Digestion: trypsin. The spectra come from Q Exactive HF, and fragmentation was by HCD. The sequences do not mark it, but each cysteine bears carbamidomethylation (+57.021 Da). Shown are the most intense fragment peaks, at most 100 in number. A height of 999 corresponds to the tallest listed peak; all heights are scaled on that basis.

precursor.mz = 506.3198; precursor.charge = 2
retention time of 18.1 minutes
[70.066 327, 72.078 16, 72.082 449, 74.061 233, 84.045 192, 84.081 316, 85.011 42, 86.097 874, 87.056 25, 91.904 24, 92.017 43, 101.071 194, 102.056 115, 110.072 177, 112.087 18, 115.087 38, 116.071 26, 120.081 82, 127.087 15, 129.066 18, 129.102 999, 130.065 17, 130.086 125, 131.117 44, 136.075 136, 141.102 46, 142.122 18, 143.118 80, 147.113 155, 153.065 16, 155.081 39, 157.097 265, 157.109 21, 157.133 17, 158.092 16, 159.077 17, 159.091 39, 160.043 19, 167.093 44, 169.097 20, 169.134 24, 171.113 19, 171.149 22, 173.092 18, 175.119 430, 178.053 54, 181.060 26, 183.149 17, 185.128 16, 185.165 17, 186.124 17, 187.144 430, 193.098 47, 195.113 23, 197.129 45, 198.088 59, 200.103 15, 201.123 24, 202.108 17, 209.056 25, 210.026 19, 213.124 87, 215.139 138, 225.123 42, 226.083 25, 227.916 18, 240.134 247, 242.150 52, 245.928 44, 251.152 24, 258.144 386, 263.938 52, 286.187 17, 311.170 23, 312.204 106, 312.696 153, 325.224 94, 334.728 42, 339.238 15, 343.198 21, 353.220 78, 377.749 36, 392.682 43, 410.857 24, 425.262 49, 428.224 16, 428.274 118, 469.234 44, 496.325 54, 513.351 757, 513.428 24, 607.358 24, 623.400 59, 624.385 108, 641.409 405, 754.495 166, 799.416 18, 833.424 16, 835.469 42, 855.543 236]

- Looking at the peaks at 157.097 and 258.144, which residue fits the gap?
  They sit 101.047 apart, and that matches threonine (T) (residue mass 101.048).

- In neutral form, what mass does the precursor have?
  Take the m/z, subtract 1.00728, multiply what remains by 2, and you get 1010.625 Da.

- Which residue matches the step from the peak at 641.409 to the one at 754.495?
  A residue mass of 113.084, that of leucine or isoleucine (L/I), matches the observed gap of 113.086.

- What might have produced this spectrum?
  GVTIQPLKR
Match probability: 99%
Runners-up: -

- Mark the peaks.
  175.12 is y1; 513.35 is y4; 641.41 is y5; 754.50 is y6; 377.75 is y6^2+; 855.54 is y7; 428.27 is y7^2+; 157.10 is b2; 258.14 is b3; 157.11 is y1-H2O; 158.09 is y1-NH3; 286.19 is y2-NH3; 496.33 is y4-NH3; 624.39 is y5-NH3; 312.70 is y5-NH3^2+; 240.13 is b3-H2O; 353.22 is b4-H2O; 129.10 is a2; 187.14 is int(TI-CO); 197.13 is int(TI-H2O); 201.12 is int(VT); 215.14 is int(TI); 242.15 is int(IQ); 339.24 is int(PLK); 343.20 is int(TIQ); 70.07 is Imm-P; 72.08 is Imm-V; 74.06 is Imm-T; 84.05 is Imm-Q-NH3; 84.08 is Imm-K-NH3; 86.10 is Imm-L/I; 101.07 is Imm-Q; 112.09 is Imm-R-NH3

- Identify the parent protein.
  Large ribosomal subunit protein uL15m (MRPL15, Q9P015), residues 126 to 134.

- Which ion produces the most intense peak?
  Identity of m/z 129.102: a2 - the first 2 residues (GV), charge 1+, minus CO.